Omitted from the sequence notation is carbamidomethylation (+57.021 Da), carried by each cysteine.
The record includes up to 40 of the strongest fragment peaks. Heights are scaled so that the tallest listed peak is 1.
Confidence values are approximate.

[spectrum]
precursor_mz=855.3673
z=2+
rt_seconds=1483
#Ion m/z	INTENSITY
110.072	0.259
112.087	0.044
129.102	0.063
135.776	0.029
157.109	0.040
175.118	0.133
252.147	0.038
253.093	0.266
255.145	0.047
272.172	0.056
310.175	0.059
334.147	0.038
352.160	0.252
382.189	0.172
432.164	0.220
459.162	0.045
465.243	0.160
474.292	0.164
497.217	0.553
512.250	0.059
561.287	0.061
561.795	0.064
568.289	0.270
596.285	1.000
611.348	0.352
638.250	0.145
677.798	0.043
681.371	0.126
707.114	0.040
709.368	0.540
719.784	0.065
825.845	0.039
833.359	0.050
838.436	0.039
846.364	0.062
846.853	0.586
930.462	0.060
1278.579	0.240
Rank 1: RCDTCSPGFHGYPR
Probability correct: 90%
PTMs: only the fixed ones | Calculated monoisotopic mass: 1708.7198 Da | Error: +0.1 ppm | Share of listed intensity explained: 31% | Measured neutral mass: 1708.720 Da
Fragment assignments:
110.072: imm H
112.087: imm R-NH3
157.109: y_1-H2O+
175.118: y_1+
255.145: y_2-NH3+
272.172: y_2+
432.164: b_3+
459.162: b_8-NH3++
638.250: b_11++
719.784: b_12++
846.364: parent-H2O++
846.853: parent-NH3++
930.462: y_8+
1278.579: y_11+

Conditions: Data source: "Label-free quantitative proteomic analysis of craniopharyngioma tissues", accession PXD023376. Material from Homo sapiens was analysed. Recorded for this sample: material: tumor tissue; clinical group: adamantinomatous craniopharyngioma. enzyme=trypsin. The instrument in this experiment was Q Exactive Plus; ions were fragmented by HCD.